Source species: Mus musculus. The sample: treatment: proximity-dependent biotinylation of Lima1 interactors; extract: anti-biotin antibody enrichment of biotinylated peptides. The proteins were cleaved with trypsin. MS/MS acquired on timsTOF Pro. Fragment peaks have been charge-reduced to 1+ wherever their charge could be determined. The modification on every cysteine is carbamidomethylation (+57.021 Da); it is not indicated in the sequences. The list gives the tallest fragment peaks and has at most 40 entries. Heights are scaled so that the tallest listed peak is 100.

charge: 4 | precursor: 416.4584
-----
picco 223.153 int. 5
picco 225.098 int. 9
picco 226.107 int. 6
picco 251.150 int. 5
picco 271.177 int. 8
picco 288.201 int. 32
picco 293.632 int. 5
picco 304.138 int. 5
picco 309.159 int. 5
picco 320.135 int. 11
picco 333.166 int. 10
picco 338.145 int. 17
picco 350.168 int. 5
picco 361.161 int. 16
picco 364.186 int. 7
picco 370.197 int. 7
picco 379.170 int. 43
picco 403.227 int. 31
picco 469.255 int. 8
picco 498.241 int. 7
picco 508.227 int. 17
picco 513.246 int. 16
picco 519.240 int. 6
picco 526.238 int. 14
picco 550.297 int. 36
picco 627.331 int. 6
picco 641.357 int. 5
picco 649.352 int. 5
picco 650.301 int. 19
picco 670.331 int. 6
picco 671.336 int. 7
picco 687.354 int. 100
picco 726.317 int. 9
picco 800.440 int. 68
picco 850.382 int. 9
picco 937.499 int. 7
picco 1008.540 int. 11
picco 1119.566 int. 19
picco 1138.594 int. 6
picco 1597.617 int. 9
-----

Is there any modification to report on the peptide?
The answer is no.

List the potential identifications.
HSPGFEAHLHFDLR [confident]

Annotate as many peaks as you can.
int. HL-CO: 223.153
b2: 225.098
int. HL: 251.150
y2-NH3: 271.177
y2: 288.201
b3-H2O: 304.138
int. EAH-H2O: 320.135
int. EAH: 338.145
b4-H2O: 361.161
b4: 379.170
y3: 403.227
y7^2: 469.255
a5: 498.241
b5-H2O: 508.227
int. LHFD: 513.246
b5: 526.238
y4: 550.297
y5-NH3: 670.331
y11^2: 671.336
y5: 687.354
b7: 726.317
y6: 800.440
y7: 937.499
y8: 1008.540
y9-H2O: 1119.566